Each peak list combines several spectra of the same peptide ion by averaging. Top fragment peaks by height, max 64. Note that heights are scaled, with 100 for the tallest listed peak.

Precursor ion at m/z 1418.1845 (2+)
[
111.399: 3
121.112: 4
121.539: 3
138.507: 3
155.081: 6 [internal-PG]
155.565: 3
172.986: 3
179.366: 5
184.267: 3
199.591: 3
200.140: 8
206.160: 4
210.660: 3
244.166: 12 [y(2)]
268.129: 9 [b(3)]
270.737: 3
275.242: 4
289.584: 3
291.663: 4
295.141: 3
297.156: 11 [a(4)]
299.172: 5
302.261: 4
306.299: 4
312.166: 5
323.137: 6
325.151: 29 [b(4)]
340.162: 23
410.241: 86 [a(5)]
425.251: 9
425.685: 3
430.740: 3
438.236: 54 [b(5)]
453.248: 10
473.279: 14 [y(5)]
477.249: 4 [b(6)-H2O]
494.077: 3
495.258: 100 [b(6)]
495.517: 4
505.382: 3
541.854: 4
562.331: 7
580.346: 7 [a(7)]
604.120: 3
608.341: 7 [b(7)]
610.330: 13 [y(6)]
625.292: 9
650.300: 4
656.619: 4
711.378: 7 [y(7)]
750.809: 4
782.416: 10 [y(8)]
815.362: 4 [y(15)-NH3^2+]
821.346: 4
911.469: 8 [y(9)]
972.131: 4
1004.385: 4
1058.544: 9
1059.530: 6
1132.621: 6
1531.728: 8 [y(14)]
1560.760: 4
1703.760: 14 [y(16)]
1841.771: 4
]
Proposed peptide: Q[Gln->pyro-Glu]VGGIGIAPGAN[Deamidated]IGDEC[Carbamidomethyl]ALFEATHGTAPK
ID confidence: very high
Other candidates: none
Calculated monoisotopic mass: 2834.3545 Da; Share of listed intensity explained: 65%; Species: Escherichia coli; Order not fixed by the main ion series: Q1-G3, A8-I13, G14-D15, E16-F20, G25-A27, P28-K29

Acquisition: Species of origin: Escherichia coli. Fragmented by HCD.